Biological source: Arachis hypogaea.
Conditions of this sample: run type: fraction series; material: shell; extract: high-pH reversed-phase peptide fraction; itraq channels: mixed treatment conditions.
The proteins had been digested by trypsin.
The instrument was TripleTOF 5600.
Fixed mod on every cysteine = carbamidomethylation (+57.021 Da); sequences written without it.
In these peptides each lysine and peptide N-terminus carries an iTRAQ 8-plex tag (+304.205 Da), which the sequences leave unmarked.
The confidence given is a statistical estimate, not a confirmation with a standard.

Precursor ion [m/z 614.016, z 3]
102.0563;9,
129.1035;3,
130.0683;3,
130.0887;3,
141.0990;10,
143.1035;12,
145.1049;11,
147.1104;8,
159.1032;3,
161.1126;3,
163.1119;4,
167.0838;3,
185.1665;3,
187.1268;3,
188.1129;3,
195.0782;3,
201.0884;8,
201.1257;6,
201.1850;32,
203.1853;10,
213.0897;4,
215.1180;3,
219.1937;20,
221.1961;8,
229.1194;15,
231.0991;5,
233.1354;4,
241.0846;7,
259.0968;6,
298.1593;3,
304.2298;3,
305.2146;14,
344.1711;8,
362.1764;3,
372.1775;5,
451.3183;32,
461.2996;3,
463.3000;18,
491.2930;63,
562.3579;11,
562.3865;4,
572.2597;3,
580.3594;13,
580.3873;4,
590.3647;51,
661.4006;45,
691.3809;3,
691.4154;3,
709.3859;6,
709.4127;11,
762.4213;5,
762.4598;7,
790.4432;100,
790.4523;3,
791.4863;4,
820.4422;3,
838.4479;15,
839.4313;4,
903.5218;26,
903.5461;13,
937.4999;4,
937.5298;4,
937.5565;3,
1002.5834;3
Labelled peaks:
- 451.3183: y1
- 580.3594: y2
- 709.4127: y3
- 838.4479: y4
- 937.4999: y5
- 491.2930: b1
- 590.3647: b2
- 661.4006: b3
- 790.4432: b4
- 903.5218: b5
- 1002.5834: b6
- 691.3809: y3-18
- 820.4422: y4-18
- 463.3000: a1
- 562.3579: a2
- 201.0884: int AE
- 201.1257: int VE-28
- 229.1194: int VE
- 102.0563: immonium E
- 305.2146: whole tag
Peptide: WVAEIVEEEK
Probability: 0.99
Alternative assignments: -
Chemical formula: C70[13C]14H134N18[15N]2O25 | Calculated monoisotopic mass: 1839.0239 Da | Order not fixed by the main ion series: none